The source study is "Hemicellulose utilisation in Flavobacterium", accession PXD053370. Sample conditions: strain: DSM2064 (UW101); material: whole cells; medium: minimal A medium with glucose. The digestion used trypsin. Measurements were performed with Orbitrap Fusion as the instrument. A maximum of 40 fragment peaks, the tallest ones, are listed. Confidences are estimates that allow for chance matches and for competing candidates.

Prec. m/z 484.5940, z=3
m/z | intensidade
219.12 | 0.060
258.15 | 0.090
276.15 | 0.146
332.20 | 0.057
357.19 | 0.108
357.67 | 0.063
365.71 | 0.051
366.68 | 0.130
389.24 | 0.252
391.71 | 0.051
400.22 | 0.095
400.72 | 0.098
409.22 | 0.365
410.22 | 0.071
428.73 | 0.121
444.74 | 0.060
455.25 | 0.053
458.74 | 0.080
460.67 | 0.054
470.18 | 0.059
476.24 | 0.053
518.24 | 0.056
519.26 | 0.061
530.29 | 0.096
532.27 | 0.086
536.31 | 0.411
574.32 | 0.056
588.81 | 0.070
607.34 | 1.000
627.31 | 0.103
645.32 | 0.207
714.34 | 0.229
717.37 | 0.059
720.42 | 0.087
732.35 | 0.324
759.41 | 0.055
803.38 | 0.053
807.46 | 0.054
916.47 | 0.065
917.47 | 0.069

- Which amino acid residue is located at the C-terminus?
  That is lysine (K).

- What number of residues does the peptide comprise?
  Number of residues: 13.

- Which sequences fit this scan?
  {"SGKKEDSIAFLEK": "99%"}

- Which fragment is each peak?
  276.15 → y2
389.24 → y3
536.31 → y4
607.34 → y5
720.42 → y6
807.46 → y7
530.29 → b5
645.32 → b6
732.35 → b7
366.68 → b7^2
916.47 → b9
458.74 → b9^2
532.27 → b10^2
588.81 → b11^2
258.15 → y2-18
627.31 → b6-18
714.34 → b7-18
357.67 → b7-18^2
332.20 → int. IAF

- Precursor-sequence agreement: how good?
  Error -4.5 ppm vs. calculated m/z 484.5962.

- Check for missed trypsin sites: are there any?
  Total missed: 2 (after K3 and K4).